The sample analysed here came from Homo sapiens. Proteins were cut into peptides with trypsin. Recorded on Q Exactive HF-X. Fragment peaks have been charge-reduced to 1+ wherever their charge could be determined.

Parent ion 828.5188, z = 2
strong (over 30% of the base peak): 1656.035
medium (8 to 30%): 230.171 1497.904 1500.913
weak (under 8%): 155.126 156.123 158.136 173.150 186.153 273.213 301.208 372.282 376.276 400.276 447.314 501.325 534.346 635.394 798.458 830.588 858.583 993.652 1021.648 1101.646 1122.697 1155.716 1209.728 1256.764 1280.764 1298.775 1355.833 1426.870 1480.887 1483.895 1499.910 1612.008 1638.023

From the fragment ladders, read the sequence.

Converting the precursor at m/z 828.5188 (2+) to neutral mass gives 1655.023 Da.

Starting from water plus a proton (19.018), the y series reads from the C-terminus:
y1 376.276: +357.258 = K(+229.16)
y2 447.314: +71.038 = A
y3 534.346: +87.032 = S
y4 635.394: +101.048 = T
y5 798.458: +163.064 = Y
y6 1155.716: +357.258 = K(+229.16)
y7 1256.764: +101.048 = T
y8 1355.833: +99.069 = V
Step from the final y ion to the whole peptide (MH+): 300.20 = A with the terminal +229.16

The b series goes from the N-terminus, and its starting value is a proton (1.007):
b1 301.208: +300.201 = A with the terminal +229.16
b2 400.276: +99.068 = V
b3 501.325: +101.049 = T
b4 858.583: +357.258 = K(+229.16)
b5 1021.648: +163.065 = Y
b6 1122.697: +101.049 = T
b7 1209.728: +87.031 = S
b8 1280.764: +71.036 = A
Remaining mass between the last b ion and MH+ - H2O: 357.26 = K(+229.16)

(tmt)-AVTK(tmt)YTSAK(tmt) matches; calculated mass 1655.023 Da.

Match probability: 99%
Identified fragments: 1656.035 = precursor, 230.171 = tag ion, 301.208 = b1, 1256.764 = y7, 376.276 = y1, 1355.833 = y8, 400.276 = b2, 798.458 = y5, 635.394 = y4, 858.583 = b4, 534.346 = y3, 273.213 = a1, 1021.648 = b5, 1155.716 = y6, 447.314 = y2, 501.325 = b3, 1280.764 = b8, 1209.728 = b7, 1122.697 = b6, 372.282 = a2, 993.652 = a5, 830.588 = a4